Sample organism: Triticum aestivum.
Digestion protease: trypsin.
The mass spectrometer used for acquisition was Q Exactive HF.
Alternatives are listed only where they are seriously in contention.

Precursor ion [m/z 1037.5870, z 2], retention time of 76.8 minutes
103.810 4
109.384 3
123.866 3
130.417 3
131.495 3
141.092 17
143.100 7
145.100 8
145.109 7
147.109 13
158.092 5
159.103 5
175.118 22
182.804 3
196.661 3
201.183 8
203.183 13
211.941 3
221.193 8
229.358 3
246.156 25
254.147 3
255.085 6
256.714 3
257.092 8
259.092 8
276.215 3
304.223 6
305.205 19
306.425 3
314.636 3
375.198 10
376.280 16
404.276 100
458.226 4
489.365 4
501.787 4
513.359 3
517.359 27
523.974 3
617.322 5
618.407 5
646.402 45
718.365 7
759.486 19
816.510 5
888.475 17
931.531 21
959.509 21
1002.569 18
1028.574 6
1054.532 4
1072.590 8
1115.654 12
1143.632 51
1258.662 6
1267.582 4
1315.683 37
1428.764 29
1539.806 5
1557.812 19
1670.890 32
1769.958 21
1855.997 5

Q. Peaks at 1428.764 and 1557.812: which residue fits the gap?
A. The difference is 129.048, which corresponds to glutamate (E), residue mass 129.043.

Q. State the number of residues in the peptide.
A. The peptide is 17 residues long.

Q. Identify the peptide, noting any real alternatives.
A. {"[iTRAQ8plex]-VLELGDAIAGLTLEEAR": "99%"}

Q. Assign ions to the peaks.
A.
* 158.09 = y1-NH3
* 175.12 = y1
* 246.16 = y2
* 259.09 = internal EE
* 375.20 = y3
* 376.28 = a1
* 404.28 = b1
* 489.37 = a2
* 517.36 = b2
* 617.32 = y5
* 618.41 = a3
* 646.40 = b3
* 718.37 = y6
* 759.49 = b4
* 816.51 = b5
* 888.48 = y8
* 931.53 = b6
* 959.51 = y9
* 1002.57 = b7
* 1028.57 = precursor-H2O++
* 1072.59 = y10
* 1115.65 = b8
* 1143.63 = y11
* 1258.66 = y12
* 1315.68 = y13
* 1428.76 = y14
* 1539.81 = y15-H2O
* 1557.81 = y15
* 1670.89 = y16

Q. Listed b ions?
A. b1, b2, b3, b4, b5, b6, b7 and b8.

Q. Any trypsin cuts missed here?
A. No site was missed.